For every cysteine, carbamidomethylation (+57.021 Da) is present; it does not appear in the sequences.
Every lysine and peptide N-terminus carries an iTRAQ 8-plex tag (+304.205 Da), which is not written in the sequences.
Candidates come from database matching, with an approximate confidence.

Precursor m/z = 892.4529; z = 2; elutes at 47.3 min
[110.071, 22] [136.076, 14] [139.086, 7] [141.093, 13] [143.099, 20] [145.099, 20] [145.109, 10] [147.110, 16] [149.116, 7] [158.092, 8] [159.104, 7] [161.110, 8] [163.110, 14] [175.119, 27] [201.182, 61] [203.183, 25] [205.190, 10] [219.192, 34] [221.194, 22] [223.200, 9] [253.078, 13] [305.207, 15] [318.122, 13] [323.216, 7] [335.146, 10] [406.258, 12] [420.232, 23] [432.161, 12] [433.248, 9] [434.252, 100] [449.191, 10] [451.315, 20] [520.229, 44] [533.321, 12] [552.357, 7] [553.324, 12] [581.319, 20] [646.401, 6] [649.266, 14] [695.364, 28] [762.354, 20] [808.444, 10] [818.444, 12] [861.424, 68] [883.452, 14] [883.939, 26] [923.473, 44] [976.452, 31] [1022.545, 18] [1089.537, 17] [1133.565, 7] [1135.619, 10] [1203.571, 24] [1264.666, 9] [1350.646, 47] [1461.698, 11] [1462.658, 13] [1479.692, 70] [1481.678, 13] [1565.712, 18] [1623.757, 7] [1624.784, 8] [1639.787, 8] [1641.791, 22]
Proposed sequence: EFNLDVLEANCR (very high)
Modifications: only the fixed ones; Matched intensity: 51%; Bonds covered: 11 of 11; Precursor neutral mass: 1782.891 Da; Order not shown by the fragments: none
Interpreted peaks: 175.119 y1, 335.146 y2, 449.191 y3, 520.229 y4, 649.266 y5, 762.354 y6, 861.424 y7, 976.452 y8, 1089.537 y9, 1203.571 y10, 1350.646 y11, 434.252 b1, 581.319 b2, 695.364 b3, 808.444 b4, 923.473 b5, 1022.545 b6, 1135.619 b7, 1264.666 b8, 158.092 y1-NH3, 318.122 y2-NH3, 432.161 y3-NH3, 406.258 a1, 553.324 a2, 883.452 parent-H2O²⁺, 883.939 parent-NH3²⁺

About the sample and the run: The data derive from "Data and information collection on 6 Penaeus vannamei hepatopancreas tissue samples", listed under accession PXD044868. Species sampled: Penaeus vannamei. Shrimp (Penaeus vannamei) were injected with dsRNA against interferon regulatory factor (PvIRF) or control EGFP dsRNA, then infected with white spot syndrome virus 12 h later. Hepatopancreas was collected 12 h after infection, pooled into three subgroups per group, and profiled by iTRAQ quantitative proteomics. The proteins were cleaved with trypsin. The instrument was Q Exactive HF.